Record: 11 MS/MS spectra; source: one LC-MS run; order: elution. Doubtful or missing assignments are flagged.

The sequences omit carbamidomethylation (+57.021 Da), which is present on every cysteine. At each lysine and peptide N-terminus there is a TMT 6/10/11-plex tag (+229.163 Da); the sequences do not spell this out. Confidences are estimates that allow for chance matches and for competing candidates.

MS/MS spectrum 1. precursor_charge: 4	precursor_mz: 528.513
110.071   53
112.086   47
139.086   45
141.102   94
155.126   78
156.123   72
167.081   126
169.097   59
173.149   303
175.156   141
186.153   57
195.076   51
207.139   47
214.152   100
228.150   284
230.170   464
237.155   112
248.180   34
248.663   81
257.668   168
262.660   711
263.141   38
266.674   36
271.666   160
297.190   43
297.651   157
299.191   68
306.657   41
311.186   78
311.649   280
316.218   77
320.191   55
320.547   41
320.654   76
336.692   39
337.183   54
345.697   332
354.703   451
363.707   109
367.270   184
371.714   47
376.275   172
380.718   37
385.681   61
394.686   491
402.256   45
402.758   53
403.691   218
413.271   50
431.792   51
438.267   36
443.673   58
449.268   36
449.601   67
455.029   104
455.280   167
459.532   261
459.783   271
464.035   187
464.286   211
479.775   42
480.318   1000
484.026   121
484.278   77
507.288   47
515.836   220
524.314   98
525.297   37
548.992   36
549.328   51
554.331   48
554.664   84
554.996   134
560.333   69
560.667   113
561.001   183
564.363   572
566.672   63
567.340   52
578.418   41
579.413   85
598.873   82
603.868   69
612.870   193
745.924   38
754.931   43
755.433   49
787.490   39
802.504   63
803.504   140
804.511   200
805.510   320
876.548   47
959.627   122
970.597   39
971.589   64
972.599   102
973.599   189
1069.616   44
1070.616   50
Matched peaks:
imm(R-NH3): 112.086
b2-H3PO4²⁺: 228.150
whole tag: 230.170
b3-H3PO4²⁺: 311.649
y4³⁺: 320.547
y2²⁺: 367.270
y1: 376.275
y3²⁺: 431.792
b5-H3PO4²⁺: 443.673
y4²⁺: 480.318
y5²⁺: 515.836
y6²⁺: 564.363
y7-H3PO4²⁺: 598.873
y4: 959.627
Candidate: S[Phospho]RS[Phospho]PS[Phospho]PAPEKK [0.98]

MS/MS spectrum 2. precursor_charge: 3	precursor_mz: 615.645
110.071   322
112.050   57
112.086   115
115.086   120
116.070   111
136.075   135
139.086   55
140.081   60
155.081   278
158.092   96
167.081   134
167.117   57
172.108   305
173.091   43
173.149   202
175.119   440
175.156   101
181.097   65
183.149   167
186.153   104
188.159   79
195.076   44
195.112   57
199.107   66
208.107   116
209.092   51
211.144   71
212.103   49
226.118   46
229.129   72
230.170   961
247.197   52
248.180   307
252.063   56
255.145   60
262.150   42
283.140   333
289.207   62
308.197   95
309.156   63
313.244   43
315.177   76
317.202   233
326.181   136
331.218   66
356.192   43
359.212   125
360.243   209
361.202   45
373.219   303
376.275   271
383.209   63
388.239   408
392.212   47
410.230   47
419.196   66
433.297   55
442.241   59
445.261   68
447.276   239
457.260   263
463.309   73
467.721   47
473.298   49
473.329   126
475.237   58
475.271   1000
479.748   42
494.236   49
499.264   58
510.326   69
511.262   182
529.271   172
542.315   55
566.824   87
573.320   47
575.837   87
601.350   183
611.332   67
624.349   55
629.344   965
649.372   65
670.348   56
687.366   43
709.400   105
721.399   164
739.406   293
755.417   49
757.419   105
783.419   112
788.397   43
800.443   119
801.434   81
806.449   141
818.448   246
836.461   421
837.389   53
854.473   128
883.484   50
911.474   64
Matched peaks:
imm(R-NH3): 112.086
y1-NH3: 158.092
y1: 175.119
int GPG: 212.103
whole tag: 230.170
int PGQ: 283.140
a1: 289.207
int PPL: 308.197
int PGPG: 309.156
b1: 317.202
y3-NH3: 356.192
a2: 360.243
y3: 373.219
b2: 388.239
y7²⁺: 419.196
y4-H3PO4: 442.241
a3: 447.276
b3-H2O: 457.260
y8²⁺: 467.721
b3: 475.271
y5-H3PO4: 529.271
a5: 601.350
b5-H2O: 611.332
b5: 629.344
y7-H3PO4: 739.406
b7: 783.419
y8-H3PO4: 836.461
y7: 837.389
a8: 883.484
b8: 911.474
Candidate: SASPGPGQPPLSS[Phospho]PTR [0.90]; or SASPGPGQPPLS[Phospho]SPTR [0.05]
Same sequence; the site is what is uncertain.

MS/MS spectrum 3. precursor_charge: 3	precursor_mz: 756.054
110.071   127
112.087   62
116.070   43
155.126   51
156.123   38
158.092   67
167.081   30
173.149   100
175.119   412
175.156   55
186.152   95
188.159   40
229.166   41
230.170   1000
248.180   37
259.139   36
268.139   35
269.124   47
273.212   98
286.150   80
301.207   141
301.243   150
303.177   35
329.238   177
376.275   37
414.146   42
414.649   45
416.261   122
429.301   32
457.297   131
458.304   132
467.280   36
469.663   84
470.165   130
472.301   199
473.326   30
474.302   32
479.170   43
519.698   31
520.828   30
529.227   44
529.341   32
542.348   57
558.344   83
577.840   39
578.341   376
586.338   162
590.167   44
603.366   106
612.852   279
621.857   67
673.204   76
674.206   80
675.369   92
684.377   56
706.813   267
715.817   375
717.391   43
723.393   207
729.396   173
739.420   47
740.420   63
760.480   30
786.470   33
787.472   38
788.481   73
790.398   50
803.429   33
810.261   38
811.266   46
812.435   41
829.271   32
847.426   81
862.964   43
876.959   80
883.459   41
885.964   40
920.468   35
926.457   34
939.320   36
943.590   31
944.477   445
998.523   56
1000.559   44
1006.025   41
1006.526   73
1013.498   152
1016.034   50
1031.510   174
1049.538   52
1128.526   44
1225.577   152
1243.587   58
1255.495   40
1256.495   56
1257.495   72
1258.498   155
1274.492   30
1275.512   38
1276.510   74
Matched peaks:
imm(R-NH3): 112.087
y1-NH3: 158.092
y1: 175.119
whole tag: 230.170
y2-NH3: 286.150
a1: 301.243
y2: 303.177
b1: 329.238
y3: 416.261
a2: 429.301
b2: 457.297
b4²⁺: 472.301
b5²⁺: 520.828
a3: 558.344
b6²⁺: 578.341
b3: 586.338
b7-H2O²⁺: 612.852
b7²⁺: 621.857
precursor-H3PO4³⁺: 723.393
b12-H3PO4²⁺: 812.435
b13-H3PO4²⁺: 876.959
y15-H3PO4²⁺: 920.468
b4: 943.590
y10-H3PO4: 1013.498
y11-H3PO4: 1128.526
y12-H3PO4: 1225.577
Candidate: VQEKPDSPGGST[Phospho]Q[Deamidated]IQR [0.90]

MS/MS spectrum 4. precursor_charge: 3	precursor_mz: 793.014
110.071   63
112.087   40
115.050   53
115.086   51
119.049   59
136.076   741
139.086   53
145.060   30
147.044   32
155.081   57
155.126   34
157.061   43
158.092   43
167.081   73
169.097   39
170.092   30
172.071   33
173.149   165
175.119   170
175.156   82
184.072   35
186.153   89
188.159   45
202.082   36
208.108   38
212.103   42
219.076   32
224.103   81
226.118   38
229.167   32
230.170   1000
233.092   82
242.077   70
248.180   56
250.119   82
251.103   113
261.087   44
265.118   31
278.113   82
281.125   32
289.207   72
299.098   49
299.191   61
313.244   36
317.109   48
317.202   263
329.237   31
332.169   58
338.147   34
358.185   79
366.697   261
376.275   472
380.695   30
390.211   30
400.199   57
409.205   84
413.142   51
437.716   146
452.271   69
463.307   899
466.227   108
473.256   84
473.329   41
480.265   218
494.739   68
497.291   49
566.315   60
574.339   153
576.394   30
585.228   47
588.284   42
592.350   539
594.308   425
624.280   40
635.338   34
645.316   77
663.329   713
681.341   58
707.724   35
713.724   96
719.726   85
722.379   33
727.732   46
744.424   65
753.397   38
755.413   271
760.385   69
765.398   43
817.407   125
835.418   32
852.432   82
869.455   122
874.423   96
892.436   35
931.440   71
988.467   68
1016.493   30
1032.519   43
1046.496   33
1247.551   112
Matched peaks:
int GG: 115.050
imm(Y): 136.076
int GS: 145.060
int PG: 155.081
int GGG: 172.071
int GGS-H2O: 184.072
int GGS: 202.082
int PGG: 212.103
whole tag: 230.170
int YN-CO: 250.119
int YN: 278.113
a1: 289.207
int GGSD: 317.109
b1: 317.202
y1: 376.275
a2: 452.271
y2: 463.307
b2: 480.265
a3: 566.315
y3-H2O: 574.339
y3: 592.350
b3: 594.308
b4-H3PO4: 663.329
y4: 755.413
b5-H3PO4: 760.385
b6-H3PO4: 817.407
y5-NH3: 852.432
y5: 869.455
b7-H3PO4: 874.423
b8-H3PO4: 931.440
b9-H3PO4: 988.467
y6: 1032.519
b12-H3PO4: 1247.551
Candidate: SYNS[Phospho]PGGGGGSDYNYESK [0.99]

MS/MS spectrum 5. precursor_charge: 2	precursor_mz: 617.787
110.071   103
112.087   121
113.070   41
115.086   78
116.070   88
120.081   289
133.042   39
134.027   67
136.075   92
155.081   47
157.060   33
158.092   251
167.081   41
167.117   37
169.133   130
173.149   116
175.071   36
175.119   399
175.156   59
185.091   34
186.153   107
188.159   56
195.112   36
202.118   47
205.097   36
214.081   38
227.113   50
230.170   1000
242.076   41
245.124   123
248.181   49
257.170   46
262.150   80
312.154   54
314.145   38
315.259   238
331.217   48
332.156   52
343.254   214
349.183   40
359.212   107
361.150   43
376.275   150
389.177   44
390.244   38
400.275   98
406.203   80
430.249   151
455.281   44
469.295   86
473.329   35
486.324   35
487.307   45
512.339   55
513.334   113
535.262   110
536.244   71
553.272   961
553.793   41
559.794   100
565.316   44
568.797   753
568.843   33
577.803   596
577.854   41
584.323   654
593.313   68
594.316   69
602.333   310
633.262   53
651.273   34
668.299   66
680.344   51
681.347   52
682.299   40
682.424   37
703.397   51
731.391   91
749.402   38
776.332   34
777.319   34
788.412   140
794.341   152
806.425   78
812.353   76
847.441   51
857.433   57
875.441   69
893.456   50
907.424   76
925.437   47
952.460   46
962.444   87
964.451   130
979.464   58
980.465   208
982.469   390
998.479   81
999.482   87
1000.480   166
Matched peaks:
imm(R-NH3): 112.087
imm(F): 120.081
int SS-H2O: 157.060
y1-NH3: 158.092
int SS: 175.071
y1: 175.119
int FG: 205.097
whole tag: 230.170
y2-NH3: 245.124
y2: 262.150
a1: 315.259
y3-NH3: 332.156
b1: 343.254
y3: 349.183
y4-NH3: 389.177
b2: 400.275
y4: 406.203
b3-H3PO4: 469.295
y5-H2O: 535.262
y5-NH3: 536.244
y5: 553.272
precursor-H3PO4²⁺: 568.797
b4-H3PO4: 584.323
y6-NH3: 651.273
y6: 668.299
b4: 682.299
b5-H3PO4: 731.391
b6-H3PO4: 788.412
y8-H3PO4: 794.341
b7-H3PO4: 875.441
Candidate: LGS[Phospho]DFGSSR [0.99]

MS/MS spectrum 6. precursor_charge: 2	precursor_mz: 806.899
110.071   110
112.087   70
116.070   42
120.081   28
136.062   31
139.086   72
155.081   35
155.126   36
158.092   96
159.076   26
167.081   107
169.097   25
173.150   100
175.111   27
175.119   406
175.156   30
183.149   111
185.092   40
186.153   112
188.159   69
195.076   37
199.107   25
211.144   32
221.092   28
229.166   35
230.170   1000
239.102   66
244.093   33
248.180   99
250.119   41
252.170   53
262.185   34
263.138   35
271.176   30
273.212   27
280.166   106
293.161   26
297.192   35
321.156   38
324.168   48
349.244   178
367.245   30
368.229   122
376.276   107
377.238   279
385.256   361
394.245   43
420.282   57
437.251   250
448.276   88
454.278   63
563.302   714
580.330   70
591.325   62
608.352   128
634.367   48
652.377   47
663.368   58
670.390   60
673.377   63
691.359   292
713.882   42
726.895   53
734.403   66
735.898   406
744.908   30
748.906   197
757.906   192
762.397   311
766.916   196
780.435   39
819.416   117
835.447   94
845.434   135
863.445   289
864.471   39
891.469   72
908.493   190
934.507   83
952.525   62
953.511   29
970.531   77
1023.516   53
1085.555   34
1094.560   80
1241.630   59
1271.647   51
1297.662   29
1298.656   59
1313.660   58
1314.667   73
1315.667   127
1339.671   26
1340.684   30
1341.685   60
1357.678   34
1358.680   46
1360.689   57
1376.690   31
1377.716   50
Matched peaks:
imm(R-NH3): 112.087
imm(F): 120.081
y1-NH3: 158.092
y1: 175.119
whole tag: 230.170
y2-NH3: 271.176
a1: 349.244
y3-H2O: 367.245
y3-NH3: 368.229
b1: 377.238
y3: 385.256
a2: 420.282
b2: 448.276
y4-H3PO4: 454.278
b3: 563.302
y6-H3PO4: 652.377
a4: 663.368
b4: 691.359
a5: 734.403
precursor-H3PO4²⁺: 757.906
b5: 762.397
a6: 835.447
b6-H2O: 845.434
b6: 863.445
y9-H3PO4: 952.525
Candidate: FADQATPTS[Phospho]PIR [0.95]

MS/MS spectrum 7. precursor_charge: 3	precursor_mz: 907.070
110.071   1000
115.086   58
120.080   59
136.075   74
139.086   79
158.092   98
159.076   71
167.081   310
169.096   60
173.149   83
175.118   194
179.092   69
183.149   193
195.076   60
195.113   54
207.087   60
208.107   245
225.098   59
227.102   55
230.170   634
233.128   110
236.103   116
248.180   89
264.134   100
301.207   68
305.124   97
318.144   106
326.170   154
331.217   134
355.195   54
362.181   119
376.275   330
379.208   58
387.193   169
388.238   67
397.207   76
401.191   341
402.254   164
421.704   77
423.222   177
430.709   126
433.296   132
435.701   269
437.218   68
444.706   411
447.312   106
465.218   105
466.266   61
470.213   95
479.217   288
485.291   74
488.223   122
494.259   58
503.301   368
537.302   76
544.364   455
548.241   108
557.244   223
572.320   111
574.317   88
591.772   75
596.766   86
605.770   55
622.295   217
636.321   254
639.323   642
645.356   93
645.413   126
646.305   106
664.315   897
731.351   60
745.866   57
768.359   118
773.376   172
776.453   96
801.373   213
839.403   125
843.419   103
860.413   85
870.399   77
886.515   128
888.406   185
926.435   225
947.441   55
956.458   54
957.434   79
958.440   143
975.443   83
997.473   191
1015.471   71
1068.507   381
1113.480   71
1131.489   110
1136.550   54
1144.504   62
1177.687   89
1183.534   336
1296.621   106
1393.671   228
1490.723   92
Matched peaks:
imm(H): 110.071
imm(F): 120.080
imm(Y): 136.075
y1-NH3: 158.092
y1: 175.118
whole tag: 230.170
int PYG: 318.144
int PID: 326.170
b1: 331.217
y3-NH3: 362.181
y3: 379.208
int PIDA: 397.207
b2: 402.254
int PPID: 423.222
b3-H2O: 485.291
int PPIDA: 494.259
b3: 503.301
y5-NH3: 622.295
y5: 639.323
y14²⁺: 745.866
y6: 768.359
y7: 839.403
y8: 926.435
y9: 997.473
y10: 1068.507
y11: 1183.534
y12: 1296.621
y13: 1393.671
y14: 1490.723
Candidate: TATCHSSSS[Phospho]PPIDAASAEPYGFR selected as M+1 [0.55]; or TATCHS[Phospho]SSSPPIDAASAEPYGFR selected as M+1 [0.20]; or TATCHSS[Phospho]SSPPIDAASAEPYGFR selected as M+1 [0.10]; or TATCHSSS[Phospho]SPPIDAASAEPYGFR selected as M+1 [0.10]
Same sequence; the site is what is uncertain.

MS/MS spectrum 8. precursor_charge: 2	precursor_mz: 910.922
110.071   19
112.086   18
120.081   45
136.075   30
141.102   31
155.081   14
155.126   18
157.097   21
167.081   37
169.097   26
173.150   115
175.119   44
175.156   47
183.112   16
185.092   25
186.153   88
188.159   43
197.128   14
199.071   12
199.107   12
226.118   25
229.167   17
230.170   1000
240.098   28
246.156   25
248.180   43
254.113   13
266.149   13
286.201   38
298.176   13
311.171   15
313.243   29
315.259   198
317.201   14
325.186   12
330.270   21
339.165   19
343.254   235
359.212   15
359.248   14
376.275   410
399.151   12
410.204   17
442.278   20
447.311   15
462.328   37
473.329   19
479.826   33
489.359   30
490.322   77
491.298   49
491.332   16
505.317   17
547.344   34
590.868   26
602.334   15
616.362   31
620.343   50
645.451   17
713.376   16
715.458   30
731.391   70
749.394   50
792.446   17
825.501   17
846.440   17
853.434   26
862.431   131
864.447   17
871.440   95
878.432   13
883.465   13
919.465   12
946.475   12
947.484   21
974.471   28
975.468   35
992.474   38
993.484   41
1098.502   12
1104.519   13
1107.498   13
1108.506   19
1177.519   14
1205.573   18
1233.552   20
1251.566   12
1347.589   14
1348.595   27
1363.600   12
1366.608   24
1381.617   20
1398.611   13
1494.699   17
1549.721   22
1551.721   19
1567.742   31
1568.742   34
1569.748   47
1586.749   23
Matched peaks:
imm(F): 120.081
whole tag: 230.170
a1: 315.259
b1: 343.254
y1-NH3: 359.248
y1: 376.275
a2: 462.328
b2: 490.322
y2: 491.298
b3: 547.344
y3-H2O: 602.334
b4-H3PO4: 616.362
y3: 620.343
b5-H3PO4: 731.391
y4: 749.394
y5: 878.432
b7-H3PO4: 974.471
y6: 992.474
y6 iso1: 993.484
y7: 1107.498
y9-H3PO4: 1233.552
b10-H3PO4: 1347.589
Candidate: LFGS[Phospho]DNEEEDK [0.99]

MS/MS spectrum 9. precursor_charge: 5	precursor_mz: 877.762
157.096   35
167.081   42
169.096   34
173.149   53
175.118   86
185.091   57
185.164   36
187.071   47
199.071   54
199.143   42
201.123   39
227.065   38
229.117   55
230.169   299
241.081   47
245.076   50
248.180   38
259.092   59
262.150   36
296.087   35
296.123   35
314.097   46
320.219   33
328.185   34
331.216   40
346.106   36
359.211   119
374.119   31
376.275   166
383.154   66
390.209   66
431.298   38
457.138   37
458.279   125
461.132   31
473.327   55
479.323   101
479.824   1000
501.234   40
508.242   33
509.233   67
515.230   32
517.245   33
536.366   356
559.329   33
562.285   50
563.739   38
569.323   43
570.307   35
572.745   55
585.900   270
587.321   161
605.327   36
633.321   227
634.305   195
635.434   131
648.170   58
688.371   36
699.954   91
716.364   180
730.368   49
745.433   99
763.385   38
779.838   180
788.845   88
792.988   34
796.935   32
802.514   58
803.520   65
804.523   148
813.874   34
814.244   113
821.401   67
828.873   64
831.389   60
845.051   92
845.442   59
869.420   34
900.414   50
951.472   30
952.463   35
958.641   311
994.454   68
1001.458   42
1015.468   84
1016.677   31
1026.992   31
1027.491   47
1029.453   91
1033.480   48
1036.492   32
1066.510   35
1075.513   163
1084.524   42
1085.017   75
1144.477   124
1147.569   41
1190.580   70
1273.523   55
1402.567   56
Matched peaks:
int GE: 187.071
int VV: 199.143
int VE-CO: 201.123
int ED-H2O: 227.065
int VE: 229.117
whole tag: 230.169
int EE-H2O: 241.081
int ED: 245.076
int EE: 259.092
y4³⁺: 320.219
int EVV: 328.185
a1: 331.216
b1: 359.211
int EED: 374.119
y1: 376.275
y3²⁺: 431.298
b2: 458.279
y4²⁺: 479.824
y5²⁺: 536.366
a3: 559.329
y6²⁺: 585.900
b3: 587.321
y7²⁺: 635.434
a4: 688.371
y8²⁺: 699.954
b4: 716.364
y10²⁺: 792.988
b5: 831.389
b6-H3PO4: 900.414
y4: 958.641
b7-H3PO4: 1029.453
b8-H3PO4: 1144.477
b9-H3PO4: 1273.523
b10-H3PO4: 1402.567
Candidate: EVEEDS[Phospho]EDEEM[Oxidation]S[Phospho]EDEEDDS[Phospho]SGEEVVIPQKK [0.45]; or EVEEDS[Phospho]EDEEM[Oxidation]S[Phospho]EDEEDDSS[Phospho]GEEVVIPQKK [0.35]; or EVEEDS[Phospho]EDEEM[Oxidation]SEDEEDDS[Phospho]S[Phospho]GEEVVIPQKK [0.20]
Same sequence; the site is what is uncertain.

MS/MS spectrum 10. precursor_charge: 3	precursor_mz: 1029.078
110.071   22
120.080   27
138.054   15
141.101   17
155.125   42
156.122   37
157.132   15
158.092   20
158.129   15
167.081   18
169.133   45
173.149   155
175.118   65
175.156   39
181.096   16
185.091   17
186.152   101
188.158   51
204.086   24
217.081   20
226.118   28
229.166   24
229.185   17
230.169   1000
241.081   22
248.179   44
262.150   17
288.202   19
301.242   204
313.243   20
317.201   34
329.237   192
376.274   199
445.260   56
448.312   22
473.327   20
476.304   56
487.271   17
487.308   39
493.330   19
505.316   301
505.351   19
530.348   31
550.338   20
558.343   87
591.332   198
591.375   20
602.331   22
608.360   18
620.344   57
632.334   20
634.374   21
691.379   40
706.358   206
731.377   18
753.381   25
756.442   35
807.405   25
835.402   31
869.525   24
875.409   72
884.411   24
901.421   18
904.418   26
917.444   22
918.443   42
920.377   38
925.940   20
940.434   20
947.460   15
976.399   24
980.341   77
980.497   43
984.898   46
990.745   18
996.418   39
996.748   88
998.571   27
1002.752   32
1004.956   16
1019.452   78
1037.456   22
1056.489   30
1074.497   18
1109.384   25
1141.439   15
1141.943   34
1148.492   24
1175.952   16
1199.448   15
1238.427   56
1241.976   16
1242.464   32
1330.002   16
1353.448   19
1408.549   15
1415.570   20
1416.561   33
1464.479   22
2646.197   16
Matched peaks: none
Candidate: not identified

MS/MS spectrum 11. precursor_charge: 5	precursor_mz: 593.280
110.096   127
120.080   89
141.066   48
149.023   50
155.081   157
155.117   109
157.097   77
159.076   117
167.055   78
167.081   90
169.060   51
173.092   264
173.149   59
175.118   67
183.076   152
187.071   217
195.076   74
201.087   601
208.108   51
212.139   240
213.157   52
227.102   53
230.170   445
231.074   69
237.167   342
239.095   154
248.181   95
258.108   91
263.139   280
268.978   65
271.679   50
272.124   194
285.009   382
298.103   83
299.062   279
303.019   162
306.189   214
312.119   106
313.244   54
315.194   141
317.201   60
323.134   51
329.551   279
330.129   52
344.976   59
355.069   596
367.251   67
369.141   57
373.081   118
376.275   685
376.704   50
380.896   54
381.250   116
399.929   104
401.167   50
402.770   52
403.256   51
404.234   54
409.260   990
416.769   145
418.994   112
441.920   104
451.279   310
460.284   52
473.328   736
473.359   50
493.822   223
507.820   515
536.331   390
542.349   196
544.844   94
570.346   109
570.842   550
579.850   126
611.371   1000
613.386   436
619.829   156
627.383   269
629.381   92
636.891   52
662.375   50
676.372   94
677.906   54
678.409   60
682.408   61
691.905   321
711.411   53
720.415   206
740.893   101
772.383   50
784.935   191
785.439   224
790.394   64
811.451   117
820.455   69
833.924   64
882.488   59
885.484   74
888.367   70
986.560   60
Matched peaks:
whole tag: 230.170
y2²⁺: 237.167
int GEA: 258.108
y3-H3PO4²⁺: 271.679
int AEA: 272.124
int EAE-H2O: 312.119
y4-H3PO4²⁺: 315.194
b1: 317.201
int EAE: 330.129
y1: 376.275
b3²⁺: 381.250
int EAEA: 401.167
b2: 404.234
b4²⁺: 416.769
b5-H3PO4²⁺: 451.279
y2: 473.328
b6-H3PO4²⁺: 507.820
b7-H3PO4²⁺: 536.331
y3-H3PO4: 542.349
b8-H3PO4²⁺: 619.829
y4-H3PO4: 629.381
b9-H3PO4²⁺: 676.372
b10-H3PO4²⁺: 740.893
b12-H3PO4²⁺: 833.924
y14-H2O²⁺: 888.367
Candidate: SSKAS[Phospho]LGS[Phospho]LEGEAEAEASS[Phospho]PK [0.98]

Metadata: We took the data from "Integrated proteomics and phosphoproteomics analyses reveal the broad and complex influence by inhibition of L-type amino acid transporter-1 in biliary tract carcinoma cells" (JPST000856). Species sampled: Homo sapiens. Digestion enzyme: trypsin. What were the spectra measured on? Q Exactive.